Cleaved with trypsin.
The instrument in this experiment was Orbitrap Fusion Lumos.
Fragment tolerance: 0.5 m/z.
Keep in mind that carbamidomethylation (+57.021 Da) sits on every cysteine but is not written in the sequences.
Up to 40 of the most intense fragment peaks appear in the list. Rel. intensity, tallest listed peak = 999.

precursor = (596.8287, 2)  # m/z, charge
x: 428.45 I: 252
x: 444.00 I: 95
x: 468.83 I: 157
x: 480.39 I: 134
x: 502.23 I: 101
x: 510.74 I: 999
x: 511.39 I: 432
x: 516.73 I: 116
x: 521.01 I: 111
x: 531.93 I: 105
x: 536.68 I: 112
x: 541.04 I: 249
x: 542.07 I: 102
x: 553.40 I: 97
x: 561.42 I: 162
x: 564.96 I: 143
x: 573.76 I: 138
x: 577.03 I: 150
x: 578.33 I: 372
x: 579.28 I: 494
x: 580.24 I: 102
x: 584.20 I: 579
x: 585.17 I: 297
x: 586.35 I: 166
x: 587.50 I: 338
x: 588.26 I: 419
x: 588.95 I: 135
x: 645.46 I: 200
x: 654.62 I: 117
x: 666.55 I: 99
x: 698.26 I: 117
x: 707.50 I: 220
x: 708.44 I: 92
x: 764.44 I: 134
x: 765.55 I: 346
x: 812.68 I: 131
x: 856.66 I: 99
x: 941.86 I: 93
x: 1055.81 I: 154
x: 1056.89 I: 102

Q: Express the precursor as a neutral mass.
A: 1191.643 Da, i.e. (m/z − 1.00728) × 2.

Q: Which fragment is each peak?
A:
mz,ion
428.45,y4
480.39,b4
588.26,p-H2O++
666.55,b5
765.55,b6
812.68,y7
1055.81,y9
1056.89,y9 iso1

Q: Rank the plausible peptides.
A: HNEVWVPLAK, probability 0.98

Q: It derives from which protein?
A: Heme-binding protein 2-like (SELMODRAFT_270508, D8R2V0), residues 197 to 206; number of other genes with the same peptide: 1.

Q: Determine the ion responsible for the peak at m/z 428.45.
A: m/z 428.45 = y4; the last 4 residues (PLAK), charge 1+.

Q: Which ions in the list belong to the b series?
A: b4, b5 and b6.

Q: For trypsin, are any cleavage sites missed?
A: The peptide contains none.